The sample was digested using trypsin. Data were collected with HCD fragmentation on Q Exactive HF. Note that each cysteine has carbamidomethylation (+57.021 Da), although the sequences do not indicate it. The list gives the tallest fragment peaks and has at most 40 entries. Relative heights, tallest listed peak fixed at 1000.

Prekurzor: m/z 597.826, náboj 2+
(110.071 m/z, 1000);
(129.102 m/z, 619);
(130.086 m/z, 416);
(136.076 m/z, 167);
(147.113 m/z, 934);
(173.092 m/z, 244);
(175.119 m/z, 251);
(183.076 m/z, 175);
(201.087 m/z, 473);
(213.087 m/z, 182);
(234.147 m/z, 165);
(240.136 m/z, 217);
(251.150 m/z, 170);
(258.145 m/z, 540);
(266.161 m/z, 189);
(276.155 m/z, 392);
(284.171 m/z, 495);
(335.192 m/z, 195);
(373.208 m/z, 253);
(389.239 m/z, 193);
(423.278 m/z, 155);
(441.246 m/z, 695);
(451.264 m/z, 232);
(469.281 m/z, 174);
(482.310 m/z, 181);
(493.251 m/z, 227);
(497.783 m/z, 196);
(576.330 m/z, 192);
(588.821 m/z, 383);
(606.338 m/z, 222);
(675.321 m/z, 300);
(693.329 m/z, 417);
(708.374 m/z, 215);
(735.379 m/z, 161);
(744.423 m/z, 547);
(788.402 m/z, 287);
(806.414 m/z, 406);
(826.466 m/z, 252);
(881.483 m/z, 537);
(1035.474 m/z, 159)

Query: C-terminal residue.
Residue: lysine (K).

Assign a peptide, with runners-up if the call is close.
EAIHNQLLEK (almost certain)

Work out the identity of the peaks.
147.113 y1 | 276.155 y2 | 389.239 y3 | 744.423 y6 | 881.483 y7 | 441.246 y7^2 | 497.783 y8^2 | 201.087 b2 | 693.329 b6 | 806.414 b7 | 129.102 y1-18 | 130.086 y1-17 | 258.145 y2-18 | 183.076 b2-18 | 675.321 b6-18 | 788.402 b7-18 | 173.092 a2 | 588.821 precursor-18^2 | 251.150 IH internal | 493.251 IHNQ internal | 110.071 Imm-H

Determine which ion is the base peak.
m/z 110.071: Imm-H, the immonium ion of histidine.

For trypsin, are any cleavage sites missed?
Missed cleavages: none.

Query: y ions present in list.
y1, y2, y3, y6, y7 and y8.